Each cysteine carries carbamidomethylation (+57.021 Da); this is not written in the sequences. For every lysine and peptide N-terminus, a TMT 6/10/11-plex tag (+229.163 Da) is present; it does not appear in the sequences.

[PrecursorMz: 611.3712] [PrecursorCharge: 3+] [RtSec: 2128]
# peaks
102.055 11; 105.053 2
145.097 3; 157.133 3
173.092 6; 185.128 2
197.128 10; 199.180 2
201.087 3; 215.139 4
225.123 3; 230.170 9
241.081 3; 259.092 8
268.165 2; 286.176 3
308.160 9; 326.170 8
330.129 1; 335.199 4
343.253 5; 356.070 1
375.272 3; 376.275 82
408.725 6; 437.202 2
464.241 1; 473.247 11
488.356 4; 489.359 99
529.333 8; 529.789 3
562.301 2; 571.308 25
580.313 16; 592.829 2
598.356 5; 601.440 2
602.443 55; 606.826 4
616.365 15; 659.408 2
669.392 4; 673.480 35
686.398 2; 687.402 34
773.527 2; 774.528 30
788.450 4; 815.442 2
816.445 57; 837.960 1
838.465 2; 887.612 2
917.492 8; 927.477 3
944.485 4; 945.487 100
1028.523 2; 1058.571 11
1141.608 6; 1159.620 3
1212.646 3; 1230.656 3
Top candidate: LWSAEEITALLK
Estimated probability: 99%
Elemental formula: C80[13C]8H144N16[15N]2O23 | Backbone bonds with an ion: 11 of 11 | Species: Chaetomium thermophilum | Observed mass: 1831.092 Da
Peak labels:
376.275  y1
489.359  y2
602.443  y3
673.480  y4
774.528  y5
887.612  y6
343.253  b1
529.333  b2
616.365  b3
687.402  b4
816.445  b5
945.487  b6
1058.571  b7
1159.620  b8
1230.656  b9
598.356  b3-H2O
669.392  b4-H2O
927.477  b6-H2O
1141.608  b8-H2O
1212.646  b9-H2O
659.408  a4
788.450  a5
917.492  a6
145.097  internal-TA-CO
157.133  internal-AL-CO
173.092  internal-TA
185.128  internal-AL
197.128  internal-IT-H2O
201.087  internal-AE
215.139  internal-IT
241.081  internal-EE-H2O
259.092  internal-EE
268.165  internal-ITA-H2O
286.176  internal-ITA
330.129  internal-AEE
102.055  Imm-E
230.170  cleaved tag

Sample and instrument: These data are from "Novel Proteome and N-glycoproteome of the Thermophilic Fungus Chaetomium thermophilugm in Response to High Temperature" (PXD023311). Taxon: Thermochaetoides thermophila. Sample details: strain: CGMCC 3.17990; material: mycelium; medium: CCM medium; time: 3 days growth; temperature: 30, 50 and 55 °C mixed in one TMT set; fraction: 16. Enzyme used for proteolysis: trypsin. Fragmentation was carried out by HCD, with Q Exactive Plus as the instrument.